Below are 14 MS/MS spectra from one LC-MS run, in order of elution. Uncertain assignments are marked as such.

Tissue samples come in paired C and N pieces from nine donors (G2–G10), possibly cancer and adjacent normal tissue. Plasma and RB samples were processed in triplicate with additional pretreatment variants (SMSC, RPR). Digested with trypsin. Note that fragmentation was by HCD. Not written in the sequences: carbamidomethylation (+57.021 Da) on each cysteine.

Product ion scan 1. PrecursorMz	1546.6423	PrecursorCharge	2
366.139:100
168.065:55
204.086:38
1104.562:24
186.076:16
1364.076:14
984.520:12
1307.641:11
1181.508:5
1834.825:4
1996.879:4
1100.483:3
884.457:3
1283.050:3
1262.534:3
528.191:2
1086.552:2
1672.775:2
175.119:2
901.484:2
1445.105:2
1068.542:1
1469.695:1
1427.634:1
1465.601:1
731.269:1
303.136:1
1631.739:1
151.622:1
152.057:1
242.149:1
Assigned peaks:
175.119 y1
242.149 b2
168.065 HexNAc-2H2O oxonium
186.076 HexNAc-H2O oxonium
204.086 HexNAc oxonium
366.139 HexHexNAc oxonium
528.191 Hex2HexNAc oxonium
901.484 Y0
1104.562 Y1
1307.641 Y2
1469.695 Y3
1631.739 Y4
Plausible peptides: {"LQLSNGN[+2190.7932]R": 0.90}
PTMs: an N-glycan of composition HexNAc6Hex6 on N7; Chemical formula: C120H202N20O73; Theoretical neutral mass: 3091.2709 Da; Mass error: -0.3 ppm; Bonds covered: 2 of 7; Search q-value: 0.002; Measured neutral mass: 3091.270 Da

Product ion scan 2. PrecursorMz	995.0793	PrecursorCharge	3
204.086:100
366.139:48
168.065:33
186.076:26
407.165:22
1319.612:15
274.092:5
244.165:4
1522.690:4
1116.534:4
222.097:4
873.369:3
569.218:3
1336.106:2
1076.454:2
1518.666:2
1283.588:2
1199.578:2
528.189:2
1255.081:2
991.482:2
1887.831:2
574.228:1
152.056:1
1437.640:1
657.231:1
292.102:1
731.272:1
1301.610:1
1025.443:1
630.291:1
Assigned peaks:
244.165 y2
574.228 b5
873.369 b8
168.065 HexNAc-2H2O oxonium
186.076 HexNAc-H2O oxonium
204.086 HexNAc oxonium
366.139 HexHexNAc oxonium
528.189 Hex2HexNAc oxonium
1116.534 Y0
1319.612 Y1
1522.690 Y2
Plausible peptides: {"NECGILADPK, glycosylated (about 1867 Da of glycan, composition uncertain)": 0.90}
Measured neutral mass: 2982.216 Da

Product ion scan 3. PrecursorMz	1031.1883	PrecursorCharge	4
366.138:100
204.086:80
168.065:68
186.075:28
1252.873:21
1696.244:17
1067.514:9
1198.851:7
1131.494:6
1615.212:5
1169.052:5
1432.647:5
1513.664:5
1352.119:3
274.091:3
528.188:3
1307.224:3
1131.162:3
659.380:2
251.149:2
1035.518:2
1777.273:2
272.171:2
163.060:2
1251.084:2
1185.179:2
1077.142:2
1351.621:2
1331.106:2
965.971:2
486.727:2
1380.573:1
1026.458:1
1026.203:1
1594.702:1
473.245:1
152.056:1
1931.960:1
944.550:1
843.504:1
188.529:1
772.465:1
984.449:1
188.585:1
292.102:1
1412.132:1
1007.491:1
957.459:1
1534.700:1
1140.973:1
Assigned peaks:
272.171 y2
659.380 y6
772.465 y7
843.504 y8
944.550 y9
251.149 b2
1513.664 b14-H2O
168.065 HexNAc-2H2O oxonium
186.075 HexNAc-H2O oxonium
204.086 HexNAc oxonium
366.138 HexHexNAc oxonium
528.188 Hex2HexNAc oxonium
965.971 Y0 2+
1067.514 Y1 2+
1169.052 Y2 2+
1331.106 Y4 2+
1412.132 Y5 2+
Plausible peptides: {"IHM[+15.9949]DCSNLTALATSKPR plus an N-glycan near 2191 Da; its composition is open": 0.90}
Measured neutral mass: 4120.724 Da

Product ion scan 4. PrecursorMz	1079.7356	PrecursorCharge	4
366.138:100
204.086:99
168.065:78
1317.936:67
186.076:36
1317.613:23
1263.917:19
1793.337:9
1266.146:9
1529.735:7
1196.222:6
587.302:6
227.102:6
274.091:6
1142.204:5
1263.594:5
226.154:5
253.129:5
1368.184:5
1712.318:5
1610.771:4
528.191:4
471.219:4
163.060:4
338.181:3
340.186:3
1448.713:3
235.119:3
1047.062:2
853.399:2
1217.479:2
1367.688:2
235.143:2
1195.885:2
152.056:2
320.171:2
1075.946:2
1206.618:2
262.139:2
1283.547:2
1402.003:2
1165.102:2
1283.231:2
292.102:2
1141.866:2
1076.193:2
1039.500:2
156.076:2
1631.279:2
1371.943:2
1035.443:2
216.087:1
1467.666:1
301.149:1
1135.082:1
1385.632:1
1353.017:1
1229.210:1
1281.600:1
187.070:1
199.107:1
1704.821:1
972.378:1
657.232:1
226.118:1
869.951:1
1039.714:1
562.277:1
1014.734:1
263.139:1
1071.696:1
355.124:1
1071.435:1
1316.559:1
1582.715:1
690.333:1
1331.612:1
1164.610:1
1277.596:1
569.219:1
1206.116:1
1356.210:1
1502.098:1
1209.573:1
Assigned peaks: no ion series assigned
Plausible peptides: no reliable match
Measured neutral mass: 4314.913 Da

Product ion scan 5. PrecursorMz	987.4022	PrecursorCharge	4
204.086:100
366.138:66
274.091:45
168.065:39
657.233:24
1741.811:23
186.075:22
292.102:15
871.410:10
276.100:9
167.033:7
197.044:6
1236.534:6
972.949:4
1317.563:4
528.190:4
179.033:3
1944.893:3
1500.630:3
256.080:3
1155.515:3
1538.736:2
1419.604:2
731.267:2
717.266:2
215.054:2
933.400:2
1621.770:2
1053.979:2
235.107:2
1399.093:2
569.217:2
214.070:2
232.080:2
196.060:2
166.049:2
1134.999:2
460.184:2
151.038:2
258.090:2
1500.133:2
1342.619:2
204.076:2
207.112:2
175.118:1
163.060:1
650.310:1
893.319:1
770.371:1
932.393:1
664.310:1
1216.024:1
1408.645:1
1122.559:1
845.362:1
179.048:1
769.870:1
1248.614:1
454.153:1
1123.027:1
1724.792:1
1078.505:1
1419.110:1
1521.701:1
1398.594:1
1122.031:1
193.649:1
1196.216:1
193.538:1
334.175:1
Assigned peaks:
175.118 y1
235.107 b2
334.175 b3
664.310 b6
207.112 a2
168.065 HexNAc-2H2O oxonium
186.075 HexNAc-H2O oxonium
204.086 HexNAc oxonium
274.091 NeuAc-H2O oxonium
292.102 NeuAc oxonium
366.138 HexHexNAc oxonium
528.190 Hex2HexNAc oxonium
657.233 HexHexNAcNeuAc oxonium
769.870 Y0 2+
871.410 Y1 2+
972.949 Y2 2+
1053.979 Y3 2+
1134.999 Y4 2+
1216.024 Y5 2+
1538.736 Y0
1741.811 Y1
1944.893 Y2
770.371 Y0 2+ isotope
Plausible peptides: {"AYVCGIQNSVSAN[+2407.8518]R": 0.90}
PTMs: an N-glycan of composition HexNAc5Hex5NeuAc2 on N13; Chemical formula: C155H252N28O88S; Theoretical neutral mass: 3945.5825 Da; Mass error: -0.7 ppm; Bonds covered: 4 of 13; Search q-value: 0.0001; Measured neutral mass: 3945.580 Da

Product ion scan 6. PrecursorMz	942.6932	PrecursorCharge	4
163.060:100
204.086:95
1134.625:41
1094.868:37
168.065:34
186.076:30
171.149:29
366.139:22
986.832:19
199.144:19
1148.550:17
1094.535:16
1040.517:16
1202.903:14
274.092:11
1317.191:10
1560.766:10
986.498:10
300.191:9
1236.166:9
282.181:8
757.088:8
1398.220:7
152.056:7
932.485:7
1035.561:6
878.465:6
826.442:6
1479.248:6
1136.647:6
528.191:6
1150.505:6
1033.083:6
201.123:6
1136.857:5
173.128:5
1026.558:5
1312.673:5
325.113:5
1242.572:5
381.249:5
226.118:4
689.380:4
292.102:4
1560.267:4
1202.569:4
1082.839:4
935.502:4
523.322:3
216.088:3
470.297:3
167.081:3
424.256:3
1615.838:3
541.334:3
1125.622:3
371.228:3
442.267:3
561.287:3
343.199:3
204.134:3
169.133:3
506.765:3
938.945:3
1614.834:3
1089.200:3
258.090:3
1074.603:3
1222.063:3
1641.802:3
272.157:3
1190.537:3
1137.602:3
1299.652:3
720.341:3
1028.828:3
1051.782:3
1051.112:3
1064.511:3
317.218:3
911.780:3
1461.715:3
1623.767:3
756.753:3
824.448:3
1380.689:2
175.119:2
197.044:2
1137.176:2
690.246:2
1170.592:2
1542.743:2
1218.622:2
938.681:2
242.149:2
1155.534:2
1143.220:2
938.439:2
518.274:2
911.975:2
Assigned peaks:
204.134 y2
317.218 y3
561.287 y5
689.380 y6
826.442 y7
1026.558 y9
199.144 b2
300.191 b3
470.297 b5
541.334 b6
282.181 b3-H2O
381.249 b4-H2O
523.322 b6-H2O
171.149 a2
168.065 HexNAc-2H2O oxonium
186.076 HexNAc-H2O oxonium
204.086 HexNAc oxonium
366.139 HexHexNAc oxonium
528.191 Hex2HexNAc oxonium
756.753 Y1 3+
824.448 Y2 3+
878.465 Y3 3+
932.485 Y4 3+
986.498 Y5 3+
1033.083 Y0 2+
1134.625 Y1 2+
1236.166 Y2 2+
1317.191 Y3 2+
1398.220 Y4 2+
1479.248 Y5 2+
173.128 VT-CO internal
201.123 VT internal
242.149 VAA internal
343.199 TVAA internal
371.228 VTVA internal
986.832 Y5 3+ isotope
Plausible peptides: {"VVTVAALGTNISIHKDEIGK carrying about 1703 Da of N-glycan of unsettled composition": 0.90}
Measured neutral mass: 3766.744 Da

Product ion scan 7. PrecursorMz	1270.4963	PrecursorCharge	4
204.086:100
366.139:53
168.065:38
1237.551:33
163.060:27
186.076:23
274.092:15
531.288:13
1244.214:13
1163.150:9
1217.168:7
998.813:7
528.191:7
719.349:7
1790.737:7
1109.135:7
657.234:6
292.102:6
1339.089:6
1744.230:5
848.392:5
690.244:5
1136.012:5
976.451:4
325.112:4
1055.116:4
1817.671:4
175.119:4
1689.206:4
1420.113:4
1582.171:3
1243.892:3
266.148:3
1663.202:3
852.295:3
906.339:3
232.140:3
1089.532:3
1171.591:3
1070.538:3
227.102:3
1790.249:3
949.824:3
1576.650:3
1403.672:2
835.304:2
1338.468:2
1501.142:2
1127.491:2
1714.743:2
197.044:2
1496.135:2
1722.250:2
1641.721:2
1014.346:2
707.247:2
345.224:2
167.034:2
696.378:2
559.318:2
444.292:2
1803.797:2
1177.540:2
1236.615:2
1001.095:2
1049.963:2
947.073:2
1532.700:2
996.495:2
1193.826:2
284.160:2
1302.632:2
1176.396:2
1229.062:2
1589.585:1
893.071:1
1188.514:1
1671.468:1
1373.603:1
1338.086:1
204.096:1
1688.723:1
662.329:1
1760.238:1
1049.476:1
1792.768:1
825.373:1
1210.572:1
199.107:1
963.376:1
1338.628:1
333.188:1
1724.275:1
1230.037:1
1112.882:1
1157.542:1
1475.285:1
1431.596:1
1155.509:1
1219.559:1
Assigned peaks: no ion series assigned
Plausible peptides: no confident match
Measured neutral mass: 5077.956 Da

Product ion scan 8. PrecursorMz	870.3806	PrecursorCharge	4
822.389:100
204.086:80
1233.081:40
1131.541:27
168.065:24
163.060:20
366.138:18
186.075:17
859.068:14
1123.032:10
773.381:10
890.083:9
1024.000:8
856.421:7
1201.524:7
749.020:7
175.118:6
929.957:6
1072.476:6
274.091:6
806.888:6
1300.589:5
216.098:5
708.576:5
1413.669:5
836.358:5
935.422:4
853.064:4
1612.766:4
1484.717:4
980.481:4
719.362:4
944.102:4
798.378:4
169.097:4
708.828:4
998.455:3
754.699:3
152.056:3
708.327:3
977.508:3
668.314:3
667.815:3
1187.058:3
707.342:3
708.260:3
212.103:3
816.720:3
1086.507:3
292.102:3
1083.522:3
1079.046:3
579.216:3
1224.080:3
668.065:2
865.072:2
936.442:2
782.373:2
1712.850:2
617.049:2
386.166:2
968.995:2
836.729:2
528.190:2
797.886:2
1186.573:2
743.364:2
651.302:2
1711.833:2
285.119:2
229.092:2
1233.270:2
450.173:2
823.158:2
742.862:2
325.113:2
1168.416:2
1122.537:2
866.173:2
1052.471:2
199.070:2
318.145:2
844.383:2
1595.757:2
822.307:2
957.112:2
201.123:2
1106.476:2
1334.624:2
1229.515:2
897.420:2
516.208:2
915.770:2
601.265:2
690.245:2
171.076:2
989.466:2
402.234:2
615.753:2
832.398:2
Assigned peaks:
175.118 y1
450.173 y3
579.216 y4
708.260 y5
836.358 y6
935.422 y7
1072.476 y8
1201.524 y9
601.265 y9 2+
1300.589 y10
1413.669 y11
707.342 y11 2+
1484.717 y12
742.862 y12 2+
1612.766 y13
806.888 y13 2+
1711.833 y14
856.421 y14 2+
929.957 y15 2+
980.481 y16 2+
1024.000 y17 2+
216.098 b2
690.245 y5-H2O
1595.757 y13-NH3
797.886 y13-H2O 2+
798.378 y13-NH3 2+
199.070 b2-NH3
285.119 b3-H2O
386.166 b4-H2O
168.065 HexNAc-2H2O oxonium
186.075 HexNAc-H2O oxonium
204.086 HexNAc oxonium
366.138 HexHexNAc oxonium
528.190 Hex2HexNAc oxonium
617.049 Y1 4+
667.815 Y2 4+
708.327 Y3 4+
754.699 Y0 3+
822.389 Y1 3+
890.083 Y2 3+
944.102 Y3 3+
1131.541 Y0 2+
1233.081 Y1 2+
1334.624 Y2 2+
668.065 Y2 4+ isotope
668.314 Y2 4+ 2nd isotope
708.576 Y3 4+ isotope
708.828 Y3 4+ 2nd isotope
743.364 y12 2+ isotope
1712.850 y14 isotope
Plausible peptides: {"TNSTFVQALVEHVKEECDR with an N-glycan of about 1216 Da, composition not settled": 0.90}
Measured neutral mass: 3477.493 Da

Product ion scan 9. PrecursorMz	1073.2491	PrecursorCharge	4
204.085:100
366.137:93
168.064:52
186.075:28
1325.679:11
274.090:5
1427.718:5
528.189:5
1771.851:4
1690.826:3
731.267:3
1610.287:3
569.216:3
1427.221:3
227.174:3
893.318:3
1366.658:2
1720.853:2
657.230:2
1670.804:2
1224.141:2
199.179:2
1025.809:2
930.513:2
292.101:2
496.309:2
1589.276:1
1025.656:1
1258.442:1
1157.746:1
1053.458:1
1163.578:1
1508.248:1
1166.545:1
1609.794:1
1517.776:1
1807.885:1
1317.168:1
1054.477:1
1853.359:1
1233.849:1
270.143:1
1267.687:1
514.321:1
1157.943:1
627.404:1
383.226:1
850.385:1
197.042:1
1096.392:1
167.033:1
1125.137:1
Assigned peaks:
850.385 y8
1163.578 y11
1517.776 y15
227.174 b2
514.321 b5
627.404 b6
930.513 b9
496.309 b5-H2O
199.179 a2
168.064 HexNAc-2H2O oxonium
186.075 HexNAc-H2O oxonium
204.085 HexNAc oxonium
274.090 NeuAc-H2O oxonium
292.101 NeuAc oxonium
366.137 HexHexNAc oxonium
528.189 Hex2HexNAc oxonium
657.230 HexHexNAcNeuAc oxonium
1224.141 Y0 2+
1325.679 Y1 2+
1427.221 Y2 2+
1508.248 Y3 2+
1589.276 Y4 2+
1427.718 Y2 2+ isotope
Plausible peptides: {"LLISSLSESPASVSILSQADNTSK carrying about 1841 Da of N-glycan of unsettled composition, taking the precursor as the M+2 isotope peak": 0.90}
Measured neutral mass: 4288.967 Da

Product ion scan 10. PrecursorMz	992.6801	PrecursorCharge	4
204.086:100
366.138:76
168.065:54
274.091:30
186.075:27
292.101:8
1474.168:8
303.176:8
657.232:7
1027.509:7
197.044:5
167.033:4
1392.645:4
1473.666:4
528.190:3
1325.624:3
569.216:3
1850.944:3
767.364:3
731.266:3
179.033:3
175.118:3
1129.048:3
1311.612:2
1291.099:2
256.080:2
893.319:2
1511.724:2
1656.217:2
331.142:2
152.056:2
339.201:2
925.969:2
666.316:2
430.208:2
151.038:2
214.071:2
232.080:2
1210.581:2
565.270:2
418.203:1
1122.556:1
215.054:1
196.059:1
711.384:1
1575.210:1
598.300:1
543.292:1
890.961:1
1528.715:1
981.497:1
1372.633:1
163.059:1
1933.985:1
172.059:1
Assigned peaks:
175.118 y1
303.176 y3
418.203 y4
565.270 y5
666.316 y6
767.364 y7
1122.556 y11
331.142 b3
430.208 b4
543.292 b5
168.065 HexNAc-2H2O oxonium
186.075 HexNAc-H2O oxonium
204.086 HexNAc oxonium
274.091 NeuAc-H2O oxonium
292.101 NeuAc oxonium
366.138 HexHexNAc oxonium
528.190 Hex2HexNAc oxonium
657.232 HexHexNAcNeuAc oxonium
925.969 Y0 2+
1027.509 Y1 2+
1129.048 Y2 2+
1291.099 Y4 2+
1850.944 Y0
Plausible peptides: {"GLCVLSVGAN[+2116.7564]LTTFDGAR": 0.90}
PTMs: an N-glycan of composition HexNAc5Hex5NeuAc1 on N10; Chemical formula: C160H263N29O84S; Theoretical neutral mass: 3966.6920 Da; Mass error: -0.2 ppm; Bonds covered: 10 of 17; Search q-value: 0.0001; Measured neutral mass: 3966.691 Da

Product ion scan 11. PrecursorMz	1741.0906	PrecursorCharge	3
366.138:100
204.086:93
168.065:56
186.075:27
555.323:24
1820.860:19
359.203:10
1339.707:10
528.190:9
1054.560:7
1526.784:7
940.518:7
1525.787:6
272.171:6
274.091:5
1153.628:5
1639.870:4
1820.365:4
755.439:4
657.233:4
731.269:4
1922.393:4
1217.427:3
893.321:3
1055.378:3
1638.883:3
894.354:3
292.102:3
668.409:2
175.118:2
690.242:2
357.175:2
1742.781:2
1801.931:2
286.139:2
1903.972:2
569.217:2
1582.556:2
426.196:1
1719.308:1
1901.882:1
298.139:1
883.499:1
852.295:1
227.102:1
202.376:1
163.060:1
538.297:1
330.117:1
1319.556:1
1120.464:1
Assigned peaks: no ion series assigned
Plausible peptides: no confident match
Measured neutral mass: 5220.250 Da

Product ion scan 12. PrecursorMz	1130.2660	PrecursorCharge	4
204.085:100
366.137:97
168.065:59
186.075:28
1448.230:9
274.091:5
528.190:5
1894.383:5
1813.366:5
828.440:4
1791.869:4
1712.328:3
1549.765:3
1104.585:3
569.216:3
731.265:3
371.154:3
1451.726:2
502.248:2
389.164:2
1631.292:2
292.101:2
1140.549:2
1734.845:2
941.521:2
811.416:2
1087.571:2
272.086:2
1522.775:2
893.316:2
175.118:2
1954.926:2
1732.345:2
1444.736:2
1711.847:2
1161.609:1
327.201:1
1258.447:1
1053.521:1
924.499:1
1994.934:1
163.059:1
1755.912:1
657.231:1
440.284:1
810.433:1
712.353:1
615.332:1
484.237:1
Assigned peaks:
175.118 y1
389.164 b4
502.248 b5
615.332 b6
828.440 b8
941.521 b9
1104.585 b10
1161.609 b11
1755.912 b17
272.086 b3-H2O
371.154 b4-H2O
484.237 b5-H2O
712.353 b7-NH3
810.433 b8-H2O
811.416 b8-NH3
924.499 b9-NH3
168.065 HexNAc-2H2O oxonium
186.075 HexNAc-H2O oxonium
204.085 HexNAc oxonium
366.137 HexHexNAc oxonium
528.190 Hex2HexNAc oxonium
1448.230 Y1 2+
1549.765 Y2 2+
327.201 LNV internal
440.284 VILN internal
Plausible peptides: {"SDSVILNVLYGPDAPTISPLNTSYR, glycosylated (about 1826 Da of glycan, composition uncertain)": 0.90}
Measured neutral mass: 4517.035 Da

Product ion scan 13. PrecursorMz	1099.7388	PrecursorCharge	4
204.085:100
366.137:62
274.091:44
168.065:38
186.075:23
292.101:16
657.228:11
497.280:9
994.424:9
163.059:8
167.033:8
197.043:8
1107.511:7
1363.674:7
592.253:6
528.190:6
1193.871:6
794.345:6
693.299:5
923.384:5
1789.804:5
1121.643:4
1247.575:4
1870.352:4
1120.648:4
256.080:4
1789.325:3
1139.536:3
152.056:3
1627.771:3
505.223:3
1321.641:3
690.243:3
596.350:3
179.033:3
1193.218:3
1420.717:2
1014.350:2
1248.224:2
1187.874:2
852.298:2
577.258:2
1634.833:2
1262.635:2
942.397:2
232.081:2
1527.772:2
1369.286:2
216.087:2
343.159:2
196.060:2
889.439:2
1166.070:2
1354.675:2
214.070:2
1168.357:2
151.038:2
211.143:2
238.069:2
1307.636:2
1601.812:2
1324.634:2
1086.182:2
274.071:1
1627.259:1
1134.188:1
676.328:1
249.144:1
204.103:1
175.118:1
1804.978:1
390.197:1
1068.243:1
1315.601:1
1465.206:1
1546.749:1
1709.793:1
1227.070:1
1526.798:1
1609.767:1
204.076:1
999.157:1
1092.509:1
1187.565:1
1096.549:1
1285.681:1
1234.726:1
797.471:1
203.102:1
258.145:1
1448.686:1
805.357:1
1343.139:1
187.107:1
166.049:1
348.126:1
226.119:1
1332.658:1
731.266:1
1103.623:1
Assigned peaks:
390.197 y3
505.223 y4
592.253 y5
693.299 y6
794.345 y7
923.384 y8
994.424 y9
1107.511 y10
1321.641 y12
1420.717 y13
1634.833 y15
577.258 b5
676.328 b6
889.439 b8
258.145 y2-H2O
1285.681 b12-H2O
168.065 HexNAc-2H2O oxonium
186.075 HexNAc-H2O oxonium
204.085 HexNAc oxonium
274.091 NeuAc-H2O oxonium
292.101 NeuAc oxonium
366.137 HexHexNAc oxonium
528.190 Hex2HexNAc oxonium
657.228 HexHexNAcNeuAc oxonium
1363.674 Y1 2+
1465.206 Y2 2+
1627.259 Y4 2+
203.102 TT internal
1627.771 Y4 2+ isotope
Plausible peptides: {"ADDKFVN[+1872.6505]VTIVTILAETTSDNEK": 0.90}
PTMs: an N-glycan of composition HexNAc3Hex6NeuAc1 on N7; Chemical formula: C180H295N31O94; Theoretical neutral mass: 4394.9257 Da; Mass error: +0.1 ppm; Bonds covered: 13 of 22; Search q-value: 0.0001; Measured neutral mass: 4394.926 Da

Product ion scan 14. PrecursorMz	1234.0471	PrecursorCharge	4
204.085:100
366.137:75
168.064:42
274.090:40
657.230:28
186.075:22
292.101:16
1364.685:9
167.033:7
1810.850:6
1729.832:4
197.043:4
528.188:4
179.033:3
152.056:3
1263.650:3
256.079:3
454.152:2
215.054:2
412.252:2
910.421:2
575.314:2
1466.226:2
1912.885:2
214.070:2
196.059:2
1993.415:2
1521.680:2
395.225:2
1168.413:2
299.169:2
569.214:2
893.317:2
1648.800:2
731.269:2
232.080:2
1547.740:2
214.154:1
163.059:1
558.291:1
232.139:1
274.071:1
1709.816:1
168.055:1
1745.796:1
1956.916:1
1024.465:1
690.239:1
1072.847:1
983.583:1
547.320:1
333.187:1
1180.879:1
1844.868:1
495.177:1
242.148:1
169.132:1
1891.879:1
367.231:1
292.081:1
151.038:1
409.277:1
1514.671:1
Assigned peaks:
232.139 y2
333.187 y3
242.148 b2
299.169 b3
412.252 b4
575.314 b5
983.583 b9
395.225 b4-NH3
558.291 b5-NH3
214.154 a2
547.320 a5
168.064 HexNAc-2H2O oxonium
186.075 HexNAc-H2O oxonium
204.085 HexNAc oxonium
274.090 NeuAc-H2O oxonium
292.101 NeuAc oxonium
366.137 HexHexNAc oxonium
528.188 Hex2HexNAc oxonium
657.230 HexHexNAcNeuAc oxonium
1364.685 Y1 2+
1466.226 Y2 2+
409.277 PVLV internal
Plausible peptides: {"QIGLYPVLVIDSSGYVNPN[+2407.8518]YTGR": 0.90}
PTMs: an N-glycan of composition HexNAc5Hex5NeuAc2 on N19; Chemical formula: C207H326N36O101; Theoretical neutral mass: 4932.1480 Da; Mass error: +2.3 ppm; Bonds covered: 7 of 22; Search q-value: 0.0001; Measured neutral mass: 4932.159 Da